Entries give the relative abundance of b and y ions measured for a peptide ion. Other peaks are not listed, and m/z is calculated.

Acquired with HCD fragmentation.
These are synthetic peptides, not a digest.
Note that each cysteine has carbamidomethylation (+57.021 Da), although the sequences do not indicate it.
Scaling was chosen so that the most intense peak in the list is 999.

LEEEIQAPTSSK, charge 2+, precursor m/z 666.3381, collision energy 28
147.113 / 596 y1
234.145 / 116 y2
243.134 / 996 b2
321.177 / 136 y3
372.177 / 347 b3
501.219 / 476 b4
519.277 / 845 y5
590.314 / 890 y6
609.796 / 245 y11 2+
614.303 / 215 b5
718.373 / 999 y7
742.362 / 261 b6
813.399 / 210 b7
831.457 / 719 y8
960.500 / 398 y9
1089.542 / 756 y10

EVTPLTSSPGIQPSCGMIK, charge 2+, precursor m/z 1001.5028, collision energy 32
147.113 / 114 y1
229.118 / 112 b2
594.299 / 69 y11 2+
608.289 / 99 y5
695.321 / 43 y6
792.374 / 674 y7
836.923 / 112 y16 2+
920.433 / 151 y8
969.489 / 111 b10
1090.538 / 89 y10
1187.591 / 999 y11
1274.623 / 176 y12
1361.655 / 237 y13
1462.703 / 177 y14
1575.787 / 54 y15
1672.840 / 84 y16

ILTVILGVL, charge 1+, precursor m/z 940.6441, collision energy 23
427.292 / 333 b4
540.376 / 597 b5
653.460 / 210 b6
710.481 / 529 b7
809.549 / 999 b8

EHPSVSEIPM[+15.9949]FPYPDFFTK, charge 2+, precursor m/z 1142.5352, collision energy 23
147.113 / 11 y1
248.160 / 26 y2
267.109 / 175 b2
395.229 / 23 y3
451.194 / 15 b4
542.297 / 106 y4
550.262 / 95 b5
637.294 / 26 b6
754.377 / 124 y6
766.337 / 109 b7
879.421 / 715 b8
1009.484 / 999 y17 2+
1014.493 / 137 y8
1018.959 / 46 b17 2+
1069.482 / 61 b18 2+
1078.014 / 91 y18 2+
1123.509 / 19 b10
1161.562 / 27 y9
1270.577 / 77 b11
1405.650 / 572 y11
1518.734 / 65 y12
1530.693 / 26 b13

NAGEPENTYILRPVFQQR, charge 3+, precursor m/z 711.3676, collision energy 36
175.119 / 96 y1
186.087 / 339 b2
243.109 / 76 b3
303.178 / 10 y2
372.151 / 14 b4
522.309 / 15 y8 2+
578.851 / 43 y9 2+
660.383 / 55 y10 2+
710.907 / 50 y11 2+
767.928 / 204 y12 2+
774.426 / 181 y6
832.449 / 132 y13 2+
880.976 / 999 y14 2+
945.497 / 55 y15 2+
974.008 / 290 y16 2+
1009.526 / 15 y17 2+

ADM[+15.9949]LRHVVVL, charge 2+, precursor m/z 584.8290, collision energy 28
132.102 / 16 y1
187.071 / 4 b2
231.170 / 163 y2
330.239 / 21 y3
334.107 / 12 b3
370.679 / 120 b6 2+
420.213 / 584 b7 2+
429.307 / 4 y4
469.747 / 999 b8 2+
491.797 / 25 y8 2+
519.282 / 519 b9 2+
549.310 / 9 y9 2+
566.366 / 7 y5
603.292 / 18 b5
722.467 / 14 y6
740.351 / 123 b6
835.551 / 8 y7
839.419 / 120 b7
938.488 / 157 b8
982.587 / 3 y8
1037.556 / 18 b9

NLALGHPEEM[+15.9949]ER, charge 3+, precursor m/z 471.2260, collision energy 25
175.119 / 11 y1
228.134 / 137 b2
299.171 / 48 b3
403.671 / 67 y6 2+
472.201 / 53 y7 2+
500.711 / 181 y8 2+
557.253 / 260 y9 2+
580.240 / 6 y4
592.772 / 999 y10 2+
649.314 / 72 y11 2+
709.282 / 5 y5
806.335 / 212 y6
1000.415 / 7 y8

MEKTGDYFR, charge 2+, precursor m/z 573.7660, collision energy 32
175.119 / 171 y1
261.090 / 129 b2
322.187 / 31 y2
389.185 / 33 b3
443.725 / 377 y7 2+
485.251 / 315 y3
490.233 / 120 b4
508.246 / 75 y8 2+
547.254 / 22 b5
600.278 / 59 y4
657.299 / 460 y5
662.281 / 21 b6
758.347 / 999 y6
886.442 / 448 y7
1015.484 / 164 y8

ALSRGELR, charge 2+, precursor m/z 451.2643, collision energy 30
175.119 / 999 y1
185.128 / 304 b2
288.203 / 724 y2
359.204 / 70 y6 2+
415.746 / 42 y7 2+
428.262 / 60 b4
474.267 / 395 y4
614.326 / 934 b6
717.400 / 132 y6
727.410 / 407 b7

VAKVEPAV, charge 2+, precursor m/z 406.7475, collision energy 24
118.086 / 480 y1
171.113 / 215 b2
189.123 / 115 y2
286.176 / 302 y3
299.208 / 35 b3
312.689 / 415 b6 2+
348.208 / 298 b7 2+
357.213 / 36 y7 2+
398.276 / 78 b4
415.219 / 32 y4
514.287 / 13 y5
527.319 / 343 b5
624.372 / 138 b6
642.382 / 575 y6
695.409 / 999 b7
713.419 / 724 y7

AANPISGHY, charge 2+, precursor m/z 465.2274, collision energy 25
143.081 / 189 b2
182.081 / 56 y1
257.124 / 173 b3
288.642 / 8 y5 2+
319.140 / 49 y2
337.169 / 357 y6 2+
354.177 / 17 b4
376.162 / 54 y3
394.190 / 326 y7 2+
429.709 / 10 y8 2+
463.194 / 190 y4
467.261 / 8 b5
576.278 / 122 y5
673.330 / 999 y6
787.373 / 182 y7
858.410 / 18 y8